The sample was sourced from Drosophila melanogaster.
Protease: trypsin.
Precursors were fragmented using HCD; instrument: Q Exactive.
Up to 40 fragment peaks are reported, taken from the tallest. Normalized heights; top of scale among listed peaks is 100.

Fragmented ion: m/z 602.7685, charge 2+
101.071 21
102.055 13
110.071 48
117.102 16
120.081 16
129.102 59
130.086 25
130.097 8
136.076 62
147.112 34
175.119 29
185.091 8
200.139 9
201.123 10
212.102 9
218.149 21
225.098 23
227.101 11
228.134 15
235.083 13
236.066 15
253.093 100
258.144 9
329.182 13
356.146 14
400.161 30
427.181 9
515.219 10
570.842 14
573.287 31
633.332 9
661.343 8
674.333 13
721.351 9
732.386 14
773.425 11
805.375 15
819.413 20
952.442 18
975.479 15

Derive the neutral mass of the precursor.
1203.522 Da, from (m/z − 1.00728) × 2.

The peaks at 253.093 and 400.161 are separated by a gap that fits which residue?
Difference 147.068, in line with phenylalanine (F) (residue mass 147.068).

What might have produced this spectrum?
#1 DHFMTPEEAK 99%

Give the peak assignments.
y1 = 147.112, y2 = 218.149, y5 = 573.287, y6 = 674.333, y7 = 805.375, y8 = 952.442, b2 = 253.093, b3 = 400.161, y1-H2O = 129.102, y1-NH3 = 130.086, y2-H2O = 200.139, y2-NH3 = 201.123, y3-H2O = 329.182, b2-H2O = 235.083, b6-H2O^2 = 356.146, a2 = 225.098, internal-PE = 227.101, internal-PEEA = 427.181, immonium E = 102.055, immonium H = 110.071, immonium F = 120.081

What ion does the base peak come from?
The signal at m/z 253.093 is annotated b2: the first 2 residues (DH), charge 1+.

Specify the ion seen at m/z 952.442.
m/z 952.442 is identified as y8, representing the last 8 residues (FMTPEEAK), charge 1+.

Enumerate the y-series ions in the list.
y1, y2, y5, y6, y7 and y8.